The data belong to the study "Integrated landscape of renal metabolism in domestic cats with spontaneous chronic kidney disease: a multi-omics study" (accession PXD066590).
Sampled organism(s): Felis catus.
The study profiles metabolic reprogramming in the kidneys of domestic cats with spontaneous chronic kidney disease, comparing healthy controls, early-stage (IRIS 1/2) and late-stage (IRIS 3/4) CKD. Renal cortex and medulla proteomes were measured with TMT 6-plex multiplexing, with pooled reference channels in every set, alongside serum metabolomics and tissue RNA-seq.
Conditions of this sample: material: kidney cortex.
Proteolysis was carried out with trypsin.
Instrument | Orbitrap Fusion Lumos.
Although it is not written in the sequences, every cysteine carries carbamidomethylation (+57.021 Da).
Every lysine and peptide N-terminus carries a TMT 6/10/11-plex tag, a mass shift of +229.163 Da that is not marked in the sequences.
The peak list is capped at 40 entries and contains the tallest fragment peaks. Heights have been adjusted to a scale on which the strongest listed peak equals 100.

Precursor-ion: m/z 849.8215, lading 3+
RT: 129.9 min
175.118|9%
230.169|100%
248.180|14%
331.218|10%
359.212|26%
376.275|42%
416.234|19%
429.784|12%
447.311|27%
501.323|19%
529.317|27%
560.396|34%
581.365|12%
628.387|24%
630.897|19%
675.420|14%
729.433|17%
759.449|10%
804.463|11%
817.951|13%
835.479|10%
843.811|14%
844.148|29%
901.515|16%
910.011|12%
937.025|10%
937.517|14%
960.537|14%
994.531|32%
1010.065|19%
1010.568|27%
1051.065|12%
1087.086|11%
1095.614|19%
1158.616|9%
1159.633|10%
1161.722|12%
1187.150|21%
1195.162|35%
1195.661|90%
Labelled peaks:
376.275 → y1+
447.311 → y2+
560.396 → y3+
675.420 → y4+
804.463 → y5+
1161.722 → y6+
581.365 → y6++
630.897 → y7++
759.449 → y9++
910.011 → y12++
960.537 → y13++
1010.065 → y14++
359.212 → b1+
416.234 → b2+
529.317 → b3+
628.387 → b4+
729.433 → b5+
901.515 → b7+
1158.616 → b9+
937.025 → b13++
994.531 → b14++
1051.065 → b15++
331.218 → a1+
501.323 → a3+
843.811 → precursor-H2O+++
844.148 → precursor-NH3+++
230.169 → whole tag
1010.568 → y14++ M+1
Candidate: EGIVTTAEQEVKEDIAK
Probability correct: 0.99
Theoretical neutral mass: 2546.4412 Da
Error: +0.6 ppm
Bond coverage: 15 of 16
Protein: Histidine kinase/HSP90-like ATPase domain-containing protein (TRAP1, A0ABI7WSF0)
Taxon: Felis catus
Measured neutral mass: 2546.443 Da
Order taken from the database: T6-A7